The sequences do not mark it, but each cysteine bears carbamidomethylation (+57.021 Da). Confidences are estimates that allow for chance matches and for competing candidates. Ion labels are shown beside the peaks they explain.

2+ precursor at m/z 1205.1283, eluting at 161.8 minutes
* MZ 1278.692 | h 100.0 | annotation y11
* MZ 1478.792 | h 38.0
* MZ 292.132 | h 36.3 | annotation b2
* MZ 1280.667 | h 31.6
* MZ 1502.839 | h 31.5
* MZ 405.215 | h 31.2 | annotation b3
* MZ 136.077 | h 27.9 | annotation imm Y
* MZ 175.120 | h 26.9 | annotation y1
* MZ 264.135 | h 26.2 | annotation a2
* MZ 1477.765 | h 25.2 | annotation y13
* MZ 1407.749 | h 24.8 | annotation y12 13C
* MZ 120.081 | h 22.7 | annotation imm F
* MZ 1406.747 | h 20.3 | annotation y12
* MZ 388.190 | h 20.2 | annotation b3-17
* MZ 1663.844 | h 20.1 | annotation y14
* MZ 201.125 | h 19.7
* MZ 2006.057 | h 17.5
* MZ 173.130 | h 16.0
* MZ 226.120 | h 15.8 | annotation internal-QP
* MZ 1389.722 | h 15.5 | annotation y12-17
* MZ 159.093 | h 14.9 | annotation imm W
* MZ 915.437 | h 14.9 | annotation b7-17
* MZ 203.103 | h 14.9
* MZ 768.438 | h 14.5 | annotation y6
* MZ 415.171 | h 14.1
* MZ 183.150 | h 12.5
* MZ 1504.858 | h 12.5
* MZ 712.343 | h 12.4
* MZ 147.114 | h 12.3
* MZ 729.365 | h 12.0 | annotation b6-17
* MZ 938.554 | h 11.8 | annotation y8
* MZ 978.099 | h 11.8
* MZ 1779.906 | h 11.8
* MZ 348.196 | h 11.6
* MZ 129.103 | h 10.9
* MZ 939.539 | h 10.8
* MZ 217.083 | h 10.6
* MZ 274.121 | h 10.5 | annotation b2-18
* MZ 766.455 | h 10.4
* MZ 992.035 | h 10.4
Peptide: QYILNNWAQPNEGIYGFLIR, highly likely
PTMs: none; Molecular formula: C113H165N29O30; Error: +5.9 ppm; Intensity explained: 60%; Bonds covered: 9 of 19; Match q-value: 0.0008; Protein: Vacuolar protein 8 (VAC8, Q59MN0); Position in protein: 456-475

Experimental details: The sample material stems from Candida albicans. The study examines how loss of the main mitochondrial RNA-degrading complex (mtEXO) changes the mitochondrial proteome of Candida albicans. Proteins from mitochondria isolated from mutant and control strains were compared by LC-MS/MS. Conditions of this sample: material: isolated mitochondria; extract: FASP trypsin digest. Digestion enzyme: trypsin. Instrument = LTQ Orbitrap Elite; fragmentation = HCD.